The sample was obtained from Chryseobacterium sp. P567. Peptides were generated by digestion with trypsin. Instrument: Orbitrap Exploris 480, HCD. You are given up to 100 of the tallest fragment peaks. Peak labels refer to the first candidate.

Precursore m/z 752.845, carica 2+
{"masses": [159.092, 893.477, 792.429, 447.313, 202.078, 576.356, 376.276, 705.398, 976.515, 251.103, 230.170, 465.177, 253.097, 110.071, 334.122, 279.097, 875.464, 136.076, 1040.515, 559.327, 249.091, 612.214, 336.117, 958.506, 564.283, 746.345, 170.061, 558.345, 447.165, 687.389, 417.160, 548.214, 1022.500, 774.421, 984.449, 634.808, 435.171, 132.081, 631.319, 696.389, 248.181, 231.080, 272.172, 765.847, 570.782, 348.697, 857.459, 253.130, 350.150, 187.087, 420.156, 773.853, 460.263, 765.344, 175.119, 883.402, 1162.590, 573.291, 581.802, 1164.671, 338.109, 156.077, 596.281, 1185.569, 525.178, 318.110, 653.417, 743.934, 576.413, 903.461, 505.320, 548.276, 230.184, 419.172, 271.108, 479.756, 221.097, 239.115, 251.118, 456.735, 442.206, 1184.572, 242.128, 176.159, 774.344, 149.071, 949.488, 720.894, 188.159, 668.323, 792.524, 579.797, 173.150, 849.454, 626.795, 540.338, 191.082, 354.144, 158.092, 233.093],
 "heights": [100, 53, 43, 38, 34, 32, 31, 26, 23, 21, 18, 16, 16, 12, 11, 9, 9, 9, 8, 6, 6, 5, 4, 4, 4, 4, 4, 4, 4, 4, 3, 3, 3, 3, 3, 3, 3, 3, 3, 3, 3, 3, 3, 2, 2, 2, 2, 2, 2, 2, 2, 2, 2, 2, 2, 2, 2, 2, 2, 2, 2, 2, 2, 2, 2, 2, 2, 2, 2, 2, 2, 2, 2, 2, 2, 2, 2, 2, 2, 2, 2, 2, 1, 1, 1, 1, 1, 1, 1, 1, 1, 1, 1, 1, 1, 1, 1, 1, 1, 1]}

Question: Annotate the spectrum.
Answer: {"immonium W": 159.092, "y6": 893.477, "y5": 792.429, "y2": 447.313, "y3": 576.356, "y1": 376.276, "y4": 705.398, "y7-CH4SO": 976.515, "a2": 251.103, "tag ion": 230.170, "b3": 465.177, "int(WM[Oxidation])": 334.122, "b2": 279.097, "y6-H2O": 875.464, "immonium Y": 136.076, "y7": 1040.515, "y3-NH3": 559.327, "int(M[Oxidation]T)": 249.091, "b4": 612.214, "y3-H2O": 558.345, "b3-H2O": 447.165, "y4-H2O": 687.389, "int(SEEA)": 417.160, "b4-CH4SO": 548.214, "y7-H2O": 1022.500, "y5-H2O": 774.421, "int(WM[Oxidation]T)": 435.171, "int(M[Oxidation]T-H2O)": 231.080, "int(YW)": 350.150, "y8-CH4SO": 1162.590, "int(M[Oxidation]T-CO)": 221.097}

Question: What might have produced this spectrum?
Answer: DYWM[Oxidation]TSEEAK[TMT6plex]
ID confidence: 0.99

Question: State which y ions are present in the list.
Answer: y1, y2, y3, y4, y5, y6 and y7.

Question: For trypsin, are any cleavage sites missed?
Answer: None were missed.

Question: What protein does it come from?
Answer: ATP-dependent Clp protease proteolytic subunit (clpP, A0A0N0ZYY9, Chryseobacterium indologenes), residues 203 to 212 (shared; other genes: 1).